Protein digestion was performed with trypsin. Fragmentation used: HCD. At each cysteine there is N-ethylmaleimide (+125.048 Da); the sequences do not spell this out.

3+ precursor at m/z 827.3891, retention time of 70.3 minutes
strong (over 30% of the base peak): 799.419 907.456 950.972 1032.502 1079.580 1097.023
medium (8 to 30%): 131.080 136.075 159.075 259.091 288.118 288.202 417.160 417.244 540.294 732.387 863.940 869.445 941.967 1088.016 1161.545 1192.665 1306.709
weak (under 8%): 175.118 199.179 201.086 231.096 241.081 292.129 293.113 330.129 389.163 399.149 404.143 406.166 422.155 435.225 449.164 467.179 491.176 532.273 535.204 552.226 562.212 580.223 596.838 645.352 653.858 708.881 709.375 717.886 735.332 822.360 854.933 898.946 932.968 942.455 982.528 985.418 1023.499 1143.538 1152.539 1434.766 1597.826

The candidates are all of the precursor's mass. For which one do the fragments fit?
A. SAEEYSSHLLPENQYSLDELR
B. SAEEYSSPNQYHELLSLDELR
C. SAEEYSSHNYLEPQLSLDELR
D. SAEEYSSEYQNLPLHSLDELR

D = SAEEYSSEYQNLPLHSLDELR. b and y ions matched in the spectrum: 17 for A, 16 for B, 16 for C and 29 for D.

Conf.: 0.99
Annotated peaks: y1 at 175.12; y2 at 288.20; y3 at 417.24; y4 at 532.27; y5 at 645.35; y6 at 732.39; y7 at 869.45; y7^2 at 435.23; y8 at 982.53; y9 at 1079.58; y9^2 at 540.29; y10 at 1192.67; y10^2 at 596.84; y11 at 1306.71; y11^2 at 653.86; y12 at 1434.77; y12^2 at 717.89; y13 at 1597.83; y13^2 at 799.42; y14^2 at 863.94; y15^2 at 907.46; y16^2 at 950.97; y17^2 at 1032.50; y18^2 at 1097.02; y19^2 at 1161.55; b2 at 159.08; b3 at 288.12; b4 at 417.16; b5 at 580.22; y12-H2O^2 at 708.88; y12-NH3^2 at 709.38; y14-H2O^2 at 854.93; y15-NH3^2 at 898.95; y16-H2O^2 at 941.97; y16-NH3^2 at 942.46; y17-H2O^2 at 1023.50; y18-H2O^2 at 1088.02; y19-H2O^2 at 1152.54; b4-H2O at 399.15; b5-H2O at 562.21; a2 at 131.08; a4 at 389.16; a5 at 552.23; internal-AE at 201.09; internal-EE-CO at 231.10; internal-EE-H2O at 241.08; internal-EE at 259.09; internal-YQ at 292.13; internal-EY at 293.11; internal-AEE at 330.13; internal-EEY-H2O at 404.14; internal-EEY at 422.16; internal-EYSS at 467.18; Imm-Y at 136.08